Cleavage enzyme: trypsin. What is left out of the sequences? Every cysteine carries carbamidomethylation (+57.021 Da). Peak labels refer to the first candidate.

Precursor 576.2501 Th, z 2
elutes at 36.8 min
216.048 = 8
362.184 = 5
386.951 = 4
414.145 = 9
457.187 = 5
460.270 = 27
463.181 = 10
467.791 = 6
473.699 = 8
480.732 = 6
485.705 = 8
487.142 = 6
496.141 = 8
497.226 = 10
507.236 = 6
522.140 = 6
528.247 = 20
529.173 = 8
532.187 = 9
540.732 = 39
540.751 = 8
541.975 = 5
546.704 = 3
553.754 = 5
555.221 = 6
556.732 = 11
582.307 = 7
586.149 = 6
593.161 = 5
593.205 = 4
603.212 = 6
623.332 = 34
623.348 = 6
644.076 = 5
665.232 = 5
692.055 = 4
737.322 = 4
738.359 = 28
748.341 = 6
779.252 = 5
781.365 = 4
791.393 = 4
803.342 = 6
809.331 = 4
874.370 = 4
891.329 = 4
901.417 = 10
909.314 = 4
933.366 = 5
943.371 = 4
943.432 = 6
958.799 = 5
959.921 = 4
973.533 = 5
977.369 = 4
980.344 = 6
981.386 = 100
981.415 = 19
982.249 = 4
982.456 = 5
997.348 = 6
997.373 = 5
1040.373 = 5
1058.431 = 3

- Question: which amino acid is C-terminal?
  The residue is arginine (R).

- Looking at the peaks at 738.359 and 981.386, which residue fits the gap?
  Taking the difference yields 243.027, in agreement with tyrosine (Y) with phosphorylation, residue mass 243.030.

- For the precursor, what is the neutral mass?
  With 1.00728 as the proton mass, (m/z − 1.00728) × 2 = 1150.486 Da.

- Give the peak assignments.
  460.270 (y3), 623.332 (y4), 738.359 (y5), 981.386 (y6), 540.732 (y7²⁺), 414.145 (b3), 529.173 (b4), 977.369 (b7)

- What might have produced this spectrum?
    AVY[Phospho]DYWVR (0.99)

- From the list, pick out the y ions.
  y3, y4, y5, y6 and y7.